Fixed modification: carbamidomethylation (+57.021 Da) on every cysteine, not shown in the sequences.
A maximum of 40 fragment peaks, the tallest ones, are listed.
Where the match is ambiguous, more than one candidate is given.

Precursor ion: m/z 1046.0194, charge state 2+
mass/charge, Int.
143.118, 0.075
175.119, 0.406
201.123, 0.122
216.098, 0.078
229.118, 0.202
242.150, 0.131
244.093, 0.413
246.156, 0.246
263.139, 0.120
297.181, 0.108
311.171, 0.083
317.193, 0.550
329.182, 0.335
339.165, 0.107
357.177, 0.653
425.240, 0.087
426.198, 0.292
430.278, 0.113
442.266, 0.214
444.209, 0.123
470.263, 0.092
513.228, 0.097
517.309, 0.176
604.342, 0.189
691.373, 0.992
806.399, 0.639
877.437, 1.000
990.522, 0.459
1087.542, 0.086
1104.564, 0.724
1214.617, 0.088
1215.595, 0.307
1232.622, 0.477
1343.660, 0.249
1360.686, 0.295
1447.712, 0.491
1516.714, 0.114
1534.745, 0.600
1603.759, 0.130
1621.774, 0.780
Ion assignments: 175.119 is y1, 201.123 is a2, 216.098 is SQ internal, 229.118 is b2, 242.150 is AGL internal, 244.093 is DAG internal, 246.156 is y2, 317.193 is y3, 329.182 is a4, 339.165 is b4-H2O, 357.177 is b4, 430.278 is y4, 442.266 is a5, 470.263 is b5, 517.309 is y5, 604.342 is y6, 691.373 is y7, 806.399 is y8, 877.437 is y9, 990.522 is y10, 1087.542 is y11-NH3, 1104.564 is y11, 1215.595 is y12-NH3, 1232.622 is y12, 1343.660 is y13-NH3, 1360.686 is y13, 1447.712 is y14, 1534.745 is y15, 1603.759 is y16-H2O, 1621.774 is y16
Call: IDAGLSSSQQNLADSSSIAAR (secure, 99%)
Monoisotopic mass: 2090.0240 Da; Precursor mass error: +0.1 ppm; Explained intensity: 90%; Bonds covered: 18 of 20; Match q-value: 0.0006; Observed mass: 2090.024 Da; Residues the ladder does not order: I1-D2, A3-G4

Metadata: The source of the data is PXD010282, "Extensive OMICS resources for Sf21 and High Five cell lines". Organisms in this study: Spodoptera frugiperda and Trichoplusia ni. Experimental condition: strain: Sf21; material: cells; extract: tryptic peptides, high pH reversed-phase prefractionated; method: MaxQuant Andromeda peak list, HCD FTMS. Digestion: trypsin. Processing: isotope clusters collapsed and converted to charge 1; other peaks left as measured.